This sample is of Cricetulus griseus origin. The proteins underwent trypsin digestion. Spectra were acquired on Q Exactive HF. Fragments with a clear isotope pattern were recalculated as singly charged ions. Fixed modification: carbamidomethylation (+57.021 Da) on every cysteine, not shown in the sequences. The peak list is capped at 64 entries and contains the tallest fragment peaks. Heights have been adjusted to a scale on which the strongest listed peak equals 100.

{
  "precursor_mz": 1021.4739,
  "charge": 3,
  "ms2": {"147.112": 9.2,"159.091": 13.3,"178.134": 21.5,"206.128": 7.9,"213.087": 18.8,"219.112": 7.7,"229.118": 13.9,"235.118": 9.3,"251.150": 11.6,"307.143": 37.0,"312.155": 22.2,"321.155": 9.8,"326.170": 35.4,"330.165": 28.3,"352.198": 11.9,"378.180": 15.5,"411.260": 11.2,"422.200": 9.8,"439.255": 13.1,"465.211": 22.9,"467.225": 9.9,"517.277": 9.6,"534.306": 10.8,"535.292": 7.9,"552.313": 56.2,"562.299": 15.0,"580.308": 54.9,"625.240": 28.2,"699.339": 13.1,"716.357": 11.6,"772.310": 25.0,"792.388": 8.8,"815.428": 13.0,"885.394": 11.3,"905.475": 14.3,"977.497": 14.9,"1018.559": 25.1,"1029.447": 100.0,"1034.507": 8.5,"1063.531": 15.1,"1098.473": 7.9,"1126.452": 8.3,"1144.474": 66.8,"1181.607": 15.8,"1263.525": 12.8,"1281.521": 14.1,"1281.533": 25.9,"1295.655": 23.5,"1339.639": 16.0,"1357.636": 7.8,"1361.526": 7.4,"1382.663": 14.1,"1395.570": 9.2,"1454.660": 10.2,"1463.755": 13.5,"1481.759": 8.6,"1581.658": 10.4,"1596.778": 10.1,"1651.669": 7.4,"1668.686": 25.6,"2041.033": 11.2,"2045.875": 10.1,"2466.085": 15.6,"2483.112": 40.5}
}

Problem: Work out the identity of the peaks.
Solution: 147.11 -> y_1 +K | 307.14 -> y_2 +C | 378.18 -> y_3 +A | 465.21 -> y_4 +S | 625.24 -> y_5 +C | 772.31 -> y_6 +F | 885.39 -> y_7 +L | 1029.45 -> y_9 +GS | 1144.47 -> y_10 +N[Deamidated] | 1281.53 -> y_11 +H | 1395.57 -> y_12 +N | 1581.66 -> y_13 +W | 1668.69 -> y_14 +S | 2483.11 -> y_21 | 229.12 -> b_2 +LD | 330.17 -> b_3 +T | 580.31 -> b_5 +LH | 792.39 -> b_7 +PD | 905.48 -> b_8 +L | 1018.56 -> b_9 +I | 1181.61 -> b_10 +Y | 1295.66 -> b_11 +N | 1481.76 -> b_13 +VS | 1263.53 -> y_11-H2O | 1651.67 -> y_14-NH3 | 2466.09 -> y_21-NH3 | 312.16 -> b_3-H2O | 562.30 -> b_5-H2O | 1463.76 -> b_13-H2O | 552.31 -> a_5 | 213.09 -> int(PD) | 235.12 -> int(HP) | 251.15 -> int(LH) | 326.17 -> int(PDL) | 352.20 -> int(TLH) | 439.26 -> int(PDLI) | 467.23 -> int(DTLH) | 716.36 -> int(PDLIYN) | 159.09 -> immonium W

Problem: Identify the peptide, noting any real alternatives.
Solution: LDTLHPDLIYNVSWNHN[Deamidated]GSLFCSACK
Estimated probability: 99%
Runners-up: none

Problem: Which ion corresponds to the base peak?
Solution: At m/z 1029.447: y_9, corresponding to the last 9 residues (GSLFCSACK), charge 1+.

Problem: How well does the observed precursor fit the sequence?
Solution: m/z (calc) = 1021.4760; error = -2.1 ppm.